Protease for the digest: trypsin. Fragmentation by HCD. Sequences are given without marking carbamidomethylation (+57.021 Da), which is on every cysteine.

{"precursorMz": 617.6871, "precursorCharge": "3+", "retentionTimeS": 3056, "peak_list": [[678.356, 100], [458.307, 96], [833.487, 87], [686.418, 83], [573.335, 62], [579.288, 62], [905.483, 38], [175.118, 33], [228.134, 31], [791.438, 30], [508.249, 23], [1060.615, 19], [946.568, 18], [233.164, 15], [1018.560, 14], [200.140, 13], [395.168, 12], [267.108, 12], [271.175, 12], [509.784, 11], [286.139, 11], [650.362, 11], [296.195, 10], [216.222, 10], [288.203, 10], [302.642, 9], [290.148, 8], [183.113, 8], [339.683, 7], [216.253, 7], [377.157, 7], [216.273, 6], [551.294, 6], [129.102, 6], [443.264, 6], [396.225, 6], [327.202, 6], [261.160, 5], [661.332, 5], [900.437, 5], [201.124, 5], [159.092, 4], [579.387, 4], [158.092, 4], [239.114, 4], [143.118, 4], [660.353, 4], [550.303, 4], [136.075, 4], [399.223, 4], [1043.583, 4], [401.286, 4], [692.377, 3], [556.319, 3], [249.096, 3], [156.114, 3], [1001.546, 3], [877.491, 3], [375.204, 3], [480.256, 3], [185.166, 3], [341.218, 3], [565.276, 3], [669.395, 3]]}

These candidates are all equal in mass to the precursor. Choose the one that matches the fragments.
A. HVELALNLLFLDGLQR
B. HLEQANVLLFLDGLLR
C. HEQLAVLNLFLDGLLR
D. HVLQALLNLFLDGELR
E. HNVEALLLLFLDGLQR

C. Number of matched b and y ions: 2 for A, 14 for B, 21 for C, 2 for D and 2 for E.

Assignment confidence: 99%
Ion assignments:
678.356,b6
458.307,y4
833.487,y7
686.418,y6
573.335,y5
579.288,b5
905.483,b8
175.118,y1
228.134,internal-LN
791.438,b7
508.249,b4
1060.615,y9
946.568,y8
233.164,internal-LF-CO
1018.560,b9
200.140,internal-LN-CO
395.168,b3
267.108,b2
271.175,y2-NH3
509.784,b9^2
286.139,internal-LDG
650.362,a6
288.203,y2
290.148,b5^2
339.683,b6^2
377.157,b3-H2O
551.294,a5
396.225,b7^2
327.202,internal-VLN
261.160,internal-LF
661.332,b6-NH3
158.092,y1-NH3
239.114,a2
399.223,internal-LDGL
1043.583,y9-NH3
401.286,y3
249.096,b2-H2O
1001.546,b9-NH3
877.491,a8
375.204,internal-NLF
480.256,a4
341.218,internal-LNL
669.395,y6-NH3